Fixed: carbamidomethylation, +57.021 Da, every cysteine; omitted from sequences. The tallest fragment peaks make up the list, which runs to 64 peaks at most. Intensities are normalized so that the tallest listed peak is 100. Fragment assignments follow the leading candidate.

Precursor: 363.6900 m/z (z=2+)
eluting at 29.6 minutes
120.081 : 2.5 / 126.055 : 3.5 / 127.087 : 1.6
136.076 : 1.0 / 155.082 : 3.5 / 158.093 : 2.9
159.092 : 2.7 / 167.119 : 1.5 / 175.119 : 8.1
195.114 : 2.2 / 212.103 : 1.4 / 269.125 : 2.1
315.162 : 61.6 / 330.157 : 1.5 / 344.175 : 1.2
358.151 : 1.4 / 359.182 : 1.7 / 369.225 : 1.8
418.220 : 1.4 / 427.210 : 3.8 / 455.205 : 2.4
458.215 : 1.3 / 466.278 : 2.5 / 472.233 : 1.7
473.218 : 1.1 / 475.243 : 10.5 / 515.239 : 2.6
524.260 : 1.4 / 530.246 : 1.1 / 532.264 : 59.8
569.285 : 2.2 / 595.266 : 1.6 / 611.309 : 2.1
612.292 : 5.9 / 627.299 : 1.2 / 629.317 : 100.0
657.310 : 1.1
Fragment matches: int PG-CO 127.09, int PG 155.08, y(1)-NH3+ 158.09, immonium W 159.09, a(2)+ 167.12, y(1)+ 175.12, b(2)+ 195.11, int PGG 212.10, int PGGG 269.13, y(6)++ 315.16, y(2)-NH3+ 344.18, int GGGW 358.15, y(3)+ 418.22, int PGGGW 455.21, y(4)-NH3+ 458.22, y(4)+ 475.24, y(5)-NH3+ 515.24, y(5)+ 532.26, y(6)-NH3+ 612.29, y(6)+ 629.32
Ranking:
- PPGGGWR 0.99
Matched intensity: 90%
Cleavages seen: 5 of 6
Species: Homo sapiens
Neutral mass: 725.365 Da

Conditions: Sampled organism(s): Homo sapiens. These are HCD spectra.